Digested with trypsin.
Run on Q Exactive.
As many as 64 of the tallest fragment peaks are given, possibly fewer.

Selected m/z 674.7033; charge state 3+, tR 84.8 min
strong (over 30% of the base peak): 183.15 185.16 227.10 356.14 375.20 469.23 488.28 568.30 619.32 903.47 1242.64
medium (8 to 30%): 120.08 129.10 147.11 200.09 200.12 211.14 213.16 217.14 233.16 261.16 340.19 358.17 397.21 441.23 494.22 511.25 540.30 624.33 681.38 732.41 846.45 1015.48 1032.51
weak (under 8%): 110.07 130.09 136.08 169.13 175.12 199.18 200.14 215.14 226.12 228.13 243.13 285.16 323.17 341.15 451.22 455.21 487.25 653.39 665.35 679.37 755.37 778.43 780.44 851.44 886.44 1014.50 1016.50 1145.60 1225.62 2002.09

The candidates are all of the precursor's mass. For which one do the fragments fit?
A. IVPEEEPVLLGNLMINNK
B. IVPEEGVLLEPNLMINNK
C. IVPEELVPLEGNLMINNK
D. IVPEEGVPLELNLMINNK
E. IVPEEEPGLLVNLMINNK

It is C, IVPEELVPLEGNLMINNK. Totals of matched b and y ions: 10 for A, 9 for B, 15 for C, 9 for D and 9 for E.

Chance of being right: 0.99
Matched peaks: 129.10: y1-H2O; 130.09: y1-NH3; 147.11: y1; 183.15: internal-PL-CO; 185.16: a2; 200.14: internal-NL-CO; 211.14: internal-PL; 213.16: b2; 215.14: internal-EL-CO; 227.10: internal-PE; 228.13: internal-NL; 243.13: internal-EL; 261.16: y2; 285.16: internal-GNL; 340.19: internal-PLE; 356.14: internal-PEE; 358.17: y3-NH3; 375.20: y3; 397.21: internal-PLEG; 455.21: internal-VPEE; 469.23: internal-PEEL; 488.28: y4; 511.25: internal-PLEGN; 540.30: a5; 568.30: b5; 619.32: y5; 624.33: internal-PLEGNL; 653.39: a6; 665.35: internal-PEELVP; 681.38: b6; 732.41: y6; 780.44: b7; 846.45: y7; 886.44: y8-NH3; 903.47: y8; 1014.50: y9-H2O; 1015.48: y9-NH3; 1032.51: y9; 1145.60: y10; 1225.62: y11-NH3; 1242.64: y11